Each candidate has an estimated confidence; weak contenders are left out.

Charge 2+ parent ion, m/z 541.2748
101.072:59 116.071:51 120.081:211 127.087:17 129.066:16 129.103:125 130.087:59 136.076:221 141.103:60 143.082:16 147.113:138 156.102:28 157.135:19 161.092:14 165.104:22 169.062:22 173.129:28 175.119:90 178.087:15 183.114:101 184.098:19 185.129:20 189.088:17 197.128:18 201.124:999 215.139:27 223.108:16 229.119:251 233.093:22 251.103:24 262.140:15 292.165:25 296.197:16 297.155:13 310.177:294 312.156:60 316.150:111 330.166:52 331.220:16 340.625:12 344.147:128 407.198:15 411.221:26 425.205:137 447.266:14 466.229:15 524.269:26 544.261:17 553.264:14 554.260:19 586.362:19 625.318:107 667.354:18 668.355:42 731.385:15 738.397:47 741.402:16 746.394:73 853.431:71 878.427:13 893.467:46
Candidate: DLDITVDYK
Confidence: high, 99%
Competing matches: none
Elemental formula: C48H76N10O18
Calculated monoisotopic mass: 1080.5339 Da
Error: +1.1 ppm
Matched intensity: 69%
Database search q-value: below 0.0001
Taxon: Neurospora crassa
Observed mass: 1080.535 Da
Residues whose order the peaks leave open: D1-L2
Annotated peaks: 129.103 [y1-H2O] | 130.087 [y1-NH3] | 136.076 [imm(Y)] | 147.113 [y1] | 197.128 [internal IT-H2O] | 201.124 [a2] | 215.139 [internal IT] | 229.119 [b2] | 292.165 [y2-H2O] | 310.177 [y2] | 312.156 [internal DIT-H2O] | 316.150 [a3] | 330.166 [internal DIT] | 344.147 [b3] | 407.198 [y3-H2O] | 425.205 [y3] | 524.269 [y4] | 625.318 [y5] | 738.397 [y6] | 853.431 [y7]

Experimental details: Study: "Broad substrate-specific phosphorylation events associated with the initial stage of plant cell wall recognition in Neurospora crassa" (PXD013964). The biological source of the sample is Neurospora crassa. The peptides come from proteins digested with trypsin. Instrument | Q Exactive.